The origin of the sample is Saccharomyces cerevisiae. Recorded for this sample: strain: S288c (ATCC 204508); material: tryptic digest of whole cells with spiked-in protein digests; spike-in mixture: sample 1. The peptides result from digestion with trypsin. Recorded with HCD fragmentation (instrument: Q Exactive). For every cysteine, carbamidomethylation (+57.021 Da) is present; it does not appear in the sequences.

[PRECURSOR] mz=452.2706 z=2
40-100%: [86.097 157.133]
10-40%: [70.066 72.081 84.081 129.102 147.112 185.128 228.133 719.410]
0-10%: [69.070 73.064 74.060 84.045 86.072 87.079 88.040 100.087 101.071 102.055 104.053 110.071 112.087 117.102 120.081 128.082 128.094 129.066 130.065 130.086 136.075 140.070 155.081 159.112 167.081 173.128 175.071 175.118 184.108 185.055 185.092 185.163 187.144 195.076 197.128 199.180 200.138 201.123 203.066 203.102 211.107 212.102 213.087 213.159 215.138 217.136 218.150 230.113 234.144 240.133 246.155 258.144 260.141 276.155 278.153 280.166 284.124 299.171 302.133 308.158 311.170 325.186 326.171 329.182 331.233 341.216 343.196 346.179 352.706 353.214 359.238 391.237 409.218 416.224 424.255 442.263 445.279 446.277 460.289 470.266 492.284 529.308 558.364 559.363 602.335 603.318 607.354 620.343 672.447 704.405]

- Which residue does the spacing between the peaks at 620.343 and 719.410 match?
  Observed 99.067, residue mass 99.068, matched to valine (V).

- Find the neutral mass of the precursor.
  Neutral mass: 902.527 Da; formula: (m/z − 1.00728) × 2.

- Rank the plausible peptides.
  AIVQTLMK - 0.99

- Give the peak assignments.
  imm V 72.081
imm T 74.060
imm Q-NH3 84.045
imm K-NH3 84.081
imm L/I 86.097
imm Q 101.071
imm M 104.053
y1-H2O 129.102
y1-NH3 130.086
y1 147.112
a2 157.133
b2 185.128
int(IV-CO) 185.163
int(TL-CO) 187.144
int(TL-H2O) 197.128
int(VQ-CO) 200.138
int(QT-H2O) 212.102
int(IV) 213.159
int(TL) 215.138
int(VQ) 228.133
int(QT) 230.113
y2-H2O 260.141
y2 278.153
int(VQT-H2O) 311.170
int(QTL-H2O) 325.186
int(VQT) 329.182
int(IVQ) 341.216
int(QTL) 343.196
int(TLM) 346.179
y3 391.237
int(IVQT) 442.263
y4 492.284
y5-H2O 602.335
y5-NH3 603.318
y5 620.343
y6 719.410